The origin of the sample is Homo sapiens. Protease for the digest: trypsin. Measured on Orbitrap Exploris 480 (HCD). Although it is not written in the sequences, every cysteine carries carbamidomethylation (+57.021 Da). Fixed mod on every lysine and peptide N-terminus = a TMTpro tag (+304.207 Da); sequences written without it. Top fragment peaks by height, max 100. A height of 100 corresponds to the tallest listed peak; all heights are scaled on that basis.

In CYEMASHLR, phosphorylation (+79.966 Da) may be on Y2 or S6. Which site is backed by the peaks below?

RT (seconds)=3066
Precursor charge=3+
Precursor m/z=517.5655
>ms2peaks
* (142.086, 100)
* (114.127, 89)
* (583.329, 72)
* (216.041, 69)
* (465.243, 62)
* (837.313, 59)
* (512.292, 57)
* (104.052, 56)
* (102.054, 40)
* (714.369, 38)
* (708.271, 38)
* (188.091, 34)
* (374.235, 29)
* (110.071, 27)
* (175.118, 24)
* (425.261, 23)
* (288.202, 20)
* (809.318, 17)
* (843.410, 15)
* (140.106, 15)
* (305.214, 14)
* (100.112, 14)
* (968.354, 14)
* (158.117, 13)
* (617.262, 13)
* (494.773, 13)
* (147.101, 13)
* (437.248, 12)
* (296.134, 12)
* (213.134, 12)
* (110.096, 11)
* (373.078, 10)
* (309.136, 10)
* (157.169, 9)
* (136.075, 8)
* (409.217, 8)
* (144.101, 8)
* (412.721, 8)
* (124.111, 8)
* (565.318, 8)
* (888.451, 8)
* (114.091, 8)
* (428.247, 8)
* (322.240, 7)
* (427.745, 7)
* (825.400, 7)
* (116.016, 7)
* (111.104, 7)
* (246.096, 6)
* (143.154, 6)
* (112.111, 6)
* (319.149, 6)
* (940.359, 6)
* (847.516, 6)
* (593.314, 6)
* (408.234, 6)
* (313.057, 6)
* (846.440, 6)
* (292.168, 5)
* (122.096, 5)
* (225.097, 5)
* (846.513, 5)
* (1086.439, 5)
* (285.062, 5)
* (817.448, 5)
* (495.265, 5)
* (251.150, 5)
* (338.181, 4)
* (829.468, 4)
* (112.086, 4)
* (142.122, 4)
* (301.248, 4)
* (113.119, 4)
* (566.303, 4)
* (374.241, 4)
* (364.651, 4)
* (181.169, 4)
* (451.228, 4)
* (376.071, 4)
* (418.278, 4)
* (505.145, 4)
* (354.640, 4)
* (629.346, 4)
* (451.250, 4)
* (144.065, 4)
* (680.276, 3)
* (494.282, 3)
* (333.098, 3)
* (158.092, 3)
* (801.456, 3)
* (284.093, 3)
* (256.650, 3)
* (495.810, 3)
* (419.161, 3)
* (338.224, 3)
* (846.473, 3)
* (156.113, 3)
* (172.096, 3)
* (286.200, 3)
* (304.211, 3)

Modified at Y2: CY(ph)EMASHLR. The ions y4 at 512.292, y5 at 583.329 and b3 at 837.313 fit Y2 and not S6.

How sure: 99%
What each peak is:
- 102.054: immonium E
- 104.052: immonium M
- 110.071: immonium H
- 112.086: immonium R-NH3
- 136.075: immonium Y
- 158.092: y1-NH3
- 175.118: y1
- 213.134: y3^2
- 216.041: immonium Y(ph)
- 225.097: internal SH
- 251.150: internal HL
- 256.650: y4^2
- 288.202: y2
- 292.168: y5^2
- 296.134: internal ASH
- 305.214: cleaved tag
- 338.181: internal SHL
- 373.078: internal Y(ph)E
- 408.234: y3-NH3
- 409.217: internal ASHL
- 419.161: internal EMAS
- 425.261: y3
- 437.248: a1
- 465.243: b1
- 494.282: y4-H2O
- 495.265: y4-NH3
- 512.292: y4
- 565.318: y5-H2O
- 566.303: y5-NH3
- 583.329: y5
- 680.276: a2
- 708.271: b2
- 714.369: y6
- 809.318: a3
- 825.400: y7-H2O
- 837.313: b3
- 843.410: y7
- 940.359: a4
- 968.354: b4
- 1086.439: y8